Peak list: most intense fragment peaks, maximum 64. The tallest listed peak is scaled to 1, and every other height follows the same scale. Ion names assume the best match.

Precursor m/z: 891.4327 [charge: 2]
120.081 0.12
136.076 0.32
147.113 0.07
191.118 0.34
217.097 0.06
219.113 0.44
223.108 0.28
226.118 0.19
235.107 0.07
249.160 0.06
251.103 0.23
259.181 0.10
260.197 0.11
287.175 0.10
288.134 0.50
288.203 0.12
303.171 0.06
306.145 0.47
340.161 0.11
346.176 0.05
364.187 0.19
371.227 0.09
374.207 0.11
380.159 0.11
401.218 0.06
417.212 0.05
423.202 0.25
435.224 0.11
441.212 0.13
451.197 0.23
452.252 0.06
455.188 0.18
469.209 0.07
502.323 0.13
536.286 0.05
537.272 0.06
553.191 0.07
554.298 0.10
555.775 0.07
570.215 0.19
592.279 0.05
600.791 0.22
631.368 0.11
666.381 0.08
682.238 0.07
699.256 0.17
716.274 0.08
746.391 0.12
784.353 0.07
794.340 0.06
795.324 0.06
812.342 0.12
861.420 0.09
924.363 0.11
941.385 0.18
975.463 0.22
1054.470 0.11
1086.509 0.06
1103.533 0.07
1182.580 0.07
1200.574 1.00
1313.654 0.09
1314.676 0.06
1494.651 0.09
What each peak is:
mz,ion
147.113,y1 +K
260.197,y2 +L
502.323,y4 +LE
631.368,y5 +E
746.391,y6 +D
861.420,y7 +D
975.463,y8 +N
1200.574,y10 +PQ
600.791,y10++
1313.654,y11 +L
219.113,b2 +AF
306.145,b3 +S
469.209,b4 +Y
371.227,y3-H2O
592.279,y10-NH3++
288.134,b3-H2O
451.197,b4-H2O
191.118,a2
441.212,a4
217.097,internal FS-H2O
223.108,internal SY-CO
226.118,internal PQ
235.107,internal FS
251.103,internal SY
340.161,internal PQN
346.176,internal SYL-H2O
364.187,internal SYL
374.207,internal YLP
455.188,internal PQND
570.215,internal PQNDD
699.256,internal PQNDDE
120.081,imm F
136.076,imm Y
Candidate: AFSYLPQNDDELELK
Reliability: near certain
Theoretical neutral mass: 1780.8519 Da | Mass error: -0.6 ppm | Neutral mass: 1780.851 Da

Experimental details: The biological material was derived from Homo sapiens. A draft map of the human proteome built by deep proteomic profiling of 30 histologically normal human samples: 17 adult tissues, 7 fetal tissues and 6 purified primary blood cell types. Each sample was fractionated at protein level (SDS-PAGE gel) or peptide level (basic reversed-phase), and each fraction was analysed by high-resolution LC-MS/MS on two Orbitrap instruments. Sample details: clinical group: histologically normal; time: adult; material: monocytes; extract: basic reversed-phase peptide fractionation; method: basic reversed-phase fractionation, LTQ Orbitrap Elite; fraction: 06. For these spectra the fragmentation method was HCD.